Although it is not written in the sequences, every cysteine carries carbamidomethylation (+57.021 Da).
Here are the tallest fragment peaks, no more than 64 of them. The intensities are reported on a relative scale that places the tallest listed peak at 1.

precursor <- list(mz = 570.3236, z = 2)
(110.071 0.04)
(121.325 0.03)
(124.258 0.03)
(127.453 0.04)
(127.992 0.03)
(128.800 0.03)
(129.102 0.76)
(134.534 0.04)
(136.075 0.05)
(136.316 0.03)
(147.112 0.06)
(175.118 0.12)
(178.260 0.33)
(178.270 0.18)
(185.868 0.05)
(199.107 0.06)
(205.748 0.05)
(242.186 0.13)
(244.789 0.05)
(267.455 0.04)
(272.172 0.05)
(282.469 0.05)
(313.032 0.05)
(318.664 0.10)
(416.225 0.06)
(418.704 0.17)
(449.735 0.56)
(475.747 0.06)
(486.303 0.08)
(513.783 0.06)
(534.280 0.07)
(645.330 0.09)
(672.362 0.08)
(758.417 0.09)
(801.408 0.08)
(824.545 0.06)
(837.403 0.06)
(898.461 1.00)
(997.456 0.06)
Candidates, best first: {"LKPEADTLPR": 0.99}
Formula: C50H86N14O16 | Calculated mass: 1138.6346 Da | Error: -1.7 ppm | Explained intensity: 43% | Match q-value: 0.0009 | Stretches of unproven order: A5-D6, T7-L8
Identified fragments:
m/z 175.118: y1
m/z 242.186: b2
m/z 272.172: y2
m/z 449.735: y8 2+
m/z 486.303: y4
m/z 513.783: y9 2+
m/z 672.362: y6
m/z 801.408: y7
m/z 898.461: y8

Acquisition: Recorded for this sample: organism: Papio (baboon). Proteolysis was carried out with trypsin. The instrument was Orbitrap Fusion Lumos, and the fragmentation method was HCD.